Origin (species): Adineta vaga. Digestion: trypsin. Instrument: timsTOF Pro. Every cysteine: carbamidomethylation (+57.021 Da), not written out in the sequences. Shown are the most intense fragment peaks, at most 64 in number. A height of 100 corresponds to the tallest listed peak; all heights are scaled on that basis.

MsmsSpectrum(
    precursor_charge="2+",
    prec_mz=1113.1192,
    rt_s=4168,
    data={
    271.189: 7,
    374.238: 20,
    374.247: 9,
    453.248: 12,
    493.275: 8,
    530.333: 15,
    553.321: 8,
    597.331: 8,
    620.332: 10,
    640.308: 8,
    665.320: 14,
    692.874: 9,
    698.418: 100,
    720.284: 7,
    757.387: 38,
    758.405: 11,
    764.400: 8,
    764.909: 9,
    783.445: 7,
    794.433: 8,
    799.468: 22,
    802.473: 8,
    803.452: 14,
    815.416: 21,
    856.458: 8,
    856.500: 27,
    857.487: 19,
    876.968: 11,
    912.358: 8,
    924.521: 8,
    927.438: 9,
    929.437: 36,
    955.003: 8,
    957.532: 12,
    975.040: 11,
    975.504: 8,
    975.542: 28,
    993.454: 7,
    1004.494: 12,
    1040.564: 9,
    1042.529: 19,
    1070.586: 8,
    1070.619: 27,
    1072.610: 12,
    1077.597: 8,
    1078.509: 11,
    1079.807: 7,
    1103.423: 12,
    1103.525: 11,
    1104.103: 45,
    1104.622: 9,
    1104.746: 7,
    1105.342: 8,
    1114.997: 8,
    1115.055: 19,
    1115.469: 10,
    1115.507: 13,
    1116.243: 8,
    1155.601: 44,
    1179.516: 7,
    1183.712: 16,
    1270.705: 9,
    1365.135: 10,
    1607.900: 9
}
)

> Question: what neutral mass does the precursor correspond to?
That works out to 2224.224 Da: (m/z − 1.00728) × 2.

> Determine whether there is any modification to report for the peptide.
None to report.

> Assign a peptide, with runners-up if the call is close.
1. YITLEHGDLILTGTPAGVGAVK: near certain

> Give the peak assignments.
374.238	y4+
453.248	int(PAGVGA)
530.333	y6+
620.332	b5+
698.418	y8+
757.387	b6+
764.400	b14++
794.433	y17-H2O++
799.468	y9+
803.452	y17++
856.500	y10+
876.968	b17++
924.521	y19++
929.437	b8+
955.003	b19++
957.532	y11+
975.040	y20++
1042.529	b9+
1070.619	y12+
1104.103	precursor-H2O++
1155.601	b10+
1183.712	y13+

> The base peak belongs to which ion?
The annotation at m/z 698.418 is y8+, which stands for the last 8 residues (PAGVGAVK), charge 1+.

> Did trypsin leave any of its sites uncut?
Zero.